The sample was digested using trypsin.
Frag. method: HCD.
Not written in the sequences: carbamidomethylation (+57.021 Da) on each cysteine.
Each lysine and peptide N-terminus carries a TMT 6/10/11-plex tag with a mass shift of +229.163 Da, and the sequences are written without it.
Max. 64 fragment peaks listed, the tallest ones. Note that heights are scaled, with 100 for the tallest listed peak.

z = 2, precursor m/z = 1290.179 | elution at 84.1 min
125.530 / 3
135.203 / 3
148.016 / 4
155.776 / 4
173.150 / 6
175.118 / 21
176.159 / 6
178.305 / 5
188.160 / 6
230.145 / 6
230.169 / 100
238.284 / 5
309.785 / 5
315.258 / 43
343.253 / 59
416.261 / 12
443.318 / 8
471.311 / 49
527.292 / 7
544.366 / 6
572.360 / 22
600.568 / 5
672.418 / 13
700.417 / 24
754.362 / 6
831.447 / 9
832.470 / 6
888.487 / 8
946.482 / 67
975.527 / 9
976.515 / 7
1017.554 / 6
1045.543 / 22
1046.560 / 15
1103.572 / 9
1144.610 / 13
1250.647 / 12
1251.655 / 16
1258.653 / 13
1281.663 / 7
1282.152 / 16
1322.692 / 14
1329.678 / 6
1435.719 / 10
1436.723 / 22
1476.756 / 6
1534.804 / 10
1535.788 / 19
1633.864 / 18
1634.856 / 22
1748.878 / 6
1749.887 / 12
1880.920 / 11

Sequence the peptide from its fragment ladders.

The precursor is at m/z 1290.179, its charge is 2+, and its neutral mass is 2578.343 Da.

y ladder (C-terminus first), start = water + proton (19.018):
y1 175.118: +156.100 = R
y? 416.261: +241.143 = maybe L/I + Q; order not shown
y? 888.487: +472.226 = an unassigned stretch
y? 975.527: +87.040 = S
y? 1103.572: +128.045 = Q
y? 1250.647: +147.075 = F
y? 1435.719: +185.072 = maybe A + N, or G + Q; order not shown
y? 1534.804: +99.085 = V
y? 1633.864: +99.060 = V
From the end of the y ladder to the whole peptide (MH+): 945.49 = an unassigned stretch

Here is the b series, read from the N-terminus and starting from a proton (1.007):
b1 343.253: +342.246 = L/I with the terminal +229.16
b2 471.311: +128.058 = Q
b3 572.360: +101.049 = T
b4 700.417: +128.057 = Q
b5 831.447: +131.030 = M
b6 946.482: +115.035 = D
b7 1045.543: +99.061 = V
b8 1144.610: +99.067 = V
b9 1258.653: +114.043 = N
b10 1329.678: +71.025 = A
b11 1476.756: +147.078 = F
b? 1748.878: +272.122 = an unassigned stretch

Given the precursor mass, the b ion at 1748.878 and the y ion at 888.487 break bonds that are 57.01 apart: G
Given the precursor mass, the b ion at 1748.878 and the y ion at 416.261 break bonds that are 415.22 apart: an unassigned stretch

These singly charged ions give only part of the sequence: LQTQMDVVNAFQSG<gap 415.22><gap 241.143>R. Mass does not tell L from I, so L stands for either.

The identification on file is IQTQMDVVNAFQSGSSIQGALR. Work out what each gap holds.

- SSIQ: calculated 415.207, observed 415.22
- GAL: calculated 241.143, observed 241.143
Its calculated mass is 2578.338 Da, and the precursor gives 2578.343.

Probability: 99%
Fragment matches: y1 (175.118), y4 (416.261), y9 (888.487), y10 (975.527), y11 (1103.572), y12 (1250.647), y14 (1435.719), y15 (1534.804), y16 (1633.864), b1 (343.253), b2 (471.311), b3 (572.360), b4 (700.417), b5 (831.447), b6 (946.482), b7 (1045.543), b8 (1144.610), b9 (1258.653), b10 (1329.678), b11 (1476.756), b14 (1748.878), y5-NH3 (527.292), a1 (315.258), a2 (443.318), a3 (544.366), a4 (672.418), a7 (1017.554), precursor-NH3 2+ (1281.663), tag ion (230.169), y12 iso1 (1251.655), y16 iso1 (1634.856), b14 iso1 (1749.887)